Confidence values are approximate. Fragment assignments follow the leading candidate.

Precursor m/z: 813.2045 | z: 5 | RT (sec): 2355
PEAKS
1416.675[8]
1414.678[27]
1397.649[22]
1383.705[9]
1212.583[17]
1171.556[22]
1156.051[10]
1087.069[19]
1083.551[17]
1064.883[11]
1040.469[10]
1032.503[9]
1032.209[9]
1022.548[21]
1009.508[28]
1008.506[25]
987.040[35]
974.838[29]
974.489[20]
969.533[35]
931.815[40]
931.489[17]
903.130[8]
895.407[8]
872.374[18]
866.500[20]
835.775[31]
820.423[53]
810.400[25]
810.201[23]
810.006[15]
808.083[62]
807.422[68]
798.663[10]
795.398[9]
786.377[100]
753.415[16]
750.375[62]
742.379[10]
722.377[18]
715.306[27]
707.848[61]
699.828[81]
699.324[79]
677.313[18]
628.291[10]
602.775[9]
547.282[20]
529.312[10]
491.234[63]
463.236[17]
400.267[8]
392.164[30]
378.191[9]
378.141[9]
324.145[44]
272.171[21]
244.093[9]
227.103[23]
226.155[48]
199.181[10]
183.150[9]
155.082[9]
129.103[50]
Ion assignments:
227.10: b2-NH3
244.09: internal GGE
272.17: y2
400.27: y3
529.31: y4
547.28: y15^3
602.78: y11^2
699.32: y13-NH3^2
699.83: y13-NH3^2 M+1
707.85: y13^2
820.42: y15^2
835.78: y23^3
872.37: b8
931.49: y26^3
974.49: y27^3
1040.47: b10
1397.65: y13-NH3
1414.68: y13
Top candidate: KDEAQNEGPATESEAPLKEDGLLPKPLSSGGEEEEKPR (90%)
Modifications: none; Calculated monoisotopic mass: 4060.9713 Da; Precursor mass error: +3.6 ppm; Intensity explained: 31%; Source protein: Cell cycle and apoptosis regulator protein 2 (CCAR2, Q8N163); Position in protein: 599-636; Protein's organism: Homo sapiens; Residues the ladder does not order: K1-G8, P9-A10, S13-A15, P16-L23, P24-K25, P26-L27, S28-E34, P37-R38

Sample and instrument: This one is from Homo sapiens. The technique used to fragment the peptides was HCD.